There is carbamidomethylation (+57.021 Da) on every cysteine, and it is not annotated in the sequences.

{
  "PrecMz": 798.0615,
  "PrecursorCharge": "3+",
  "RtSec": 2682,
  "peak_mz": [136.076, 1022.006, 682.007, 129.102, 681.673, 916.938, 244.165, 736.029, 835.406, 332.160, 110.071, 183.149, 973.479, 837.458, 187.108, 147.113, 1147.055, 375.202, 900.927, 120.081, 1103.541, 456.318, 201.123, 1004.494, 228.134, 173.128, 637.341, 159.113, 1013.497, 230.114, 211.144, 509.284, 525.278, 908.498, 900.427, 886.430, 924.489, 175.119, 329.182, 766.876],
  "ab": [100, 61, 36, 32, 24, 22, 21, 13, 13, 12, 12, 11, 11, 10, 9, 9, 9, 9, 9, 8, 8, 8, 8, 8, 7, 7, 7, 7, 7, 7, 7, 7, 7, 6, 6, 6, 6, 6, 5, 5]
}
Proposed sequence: VSYPIYHIDNH[Oxidation]EASLQAGHPK
ID confidence: low, 60%
Other candidates: VSYPIYH[Oxidation]IDNHEASLQAGHPK, very low, 10%
These differ only in where the modification sits.
Fragment annotation for the leading candidate: immonium Y (136.076); y18++ (1022.006); y18+++ isotope (682.007); y1-H2O+ (129.102); y18+++ (681.673); y16++ (916.938); y2+ (244.165); y19+++ (736.029); y15++ (835.406); b3-H2O+ (332.160); immonium H (110.071); internal PI-CO (183.149); y17++ (973.479); y8+ (837.458); b2+ (187.108); y1+ (147.113); y20++ (1147.055); y19++ (1103.541); internal SL (201.123); internal SL-CO (173.128); y6+ (637.341); a2+ (159.113); y18-NH3++ (1013.497); internal PI (211.144); y5+ (509.284); y9+ (908.498); internal SLQ (329.182); y14++ (766.876)

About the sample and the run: Organisms in this study: Sulfurospirillum multivorans and Sulfurospirillum cavolei NBRC 109482. The enzyme used for digestion was trypsin. Acquisition: HCD on Orbitrap Fusion.